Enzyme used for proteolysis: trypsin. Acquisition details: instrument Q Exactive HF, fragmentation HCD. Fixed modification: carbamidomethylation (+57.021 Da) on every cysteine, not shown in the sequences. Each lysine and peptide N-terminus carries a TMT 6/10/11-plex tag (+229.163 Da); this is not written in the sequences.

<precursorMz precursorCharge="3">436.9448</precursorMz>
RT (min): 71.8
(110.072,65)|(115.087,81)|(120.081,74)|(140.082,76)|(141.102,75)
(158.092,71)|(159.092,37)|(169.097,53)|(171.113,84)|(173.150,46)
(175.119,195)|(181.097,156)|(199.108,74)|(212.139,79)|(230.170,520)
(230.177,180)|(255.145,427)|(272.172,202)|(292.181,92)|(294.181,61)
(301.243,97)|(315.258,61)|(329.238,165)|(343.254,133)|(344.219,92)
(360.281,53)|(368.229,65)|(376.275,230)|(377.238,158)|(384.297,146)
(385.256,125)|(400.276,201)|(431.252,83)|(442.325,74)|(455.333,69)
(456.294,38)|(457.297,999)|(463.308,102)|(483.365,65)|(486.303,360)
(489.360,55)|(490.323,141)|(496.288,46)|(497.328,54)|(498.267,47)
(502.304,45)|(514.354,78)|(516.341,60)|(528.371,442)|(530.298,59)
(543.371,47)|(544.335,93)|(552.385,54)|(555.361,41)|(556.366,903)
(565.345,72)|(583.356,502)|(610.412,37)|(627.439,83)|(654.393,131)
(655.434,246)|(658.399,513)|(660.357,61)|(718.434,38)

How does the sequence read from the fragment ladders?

Neutral mass 1307.813 Da (precursor m/z 436.9448, 3+).

y ions read from the C-terminal end; the starting point is water plus a proton (19.018):
y1 175.119: +156.101 = R
y2 272.172: +97.053 = P
y3 385.256: +113.084 = L/I
y4 486.303: +101.047 = T
y5 583.356: +97.053 = P
y6 654.393: +71.037 = A
Final y -> MH+: 654.43 = an unread stretch

Start at 1.007 (a proton) and follow the b series from the N-terminus:
b1 329.238: +328.231 = V with the terminal +229.16
b2 400.276: +71.038 = A
b3 457.297: +57.021 = G
b4 556.366: +99.069 = V
b5 655.434: +99.068 = V

The matched sequence, VAGVVAPTLPR, has a theoretical mass of 1307.813 Da. The mass differences alone cannot distinguish L from I.

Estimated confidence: high
Fragment ions: 141.102: internal-AP-CO | 158.092: y1-NH3 | 169.097: internal-AP | 171.113: internal-VA | 175.119: y1 | 181.097: internal-PT-H2O | 199.108: internal-PT | 230.170: cleaved tag | 255.145: y2-NH3 | 272.172: y2 | 292.181: y5²⁺ | 301.243: a1 | 329.238: b1 | 368.229: y3-NH3 | 377.238: y7²⁺ | 385.256: y3 | 400.276: b2 | 457.297: b3 | 486.303: y4 | 528.371: a4 | 556.366: b4 | 565.345: y5-H2O | 583.356: y5 | 627.439: a5 | 654.393: y6 | 655.434: b5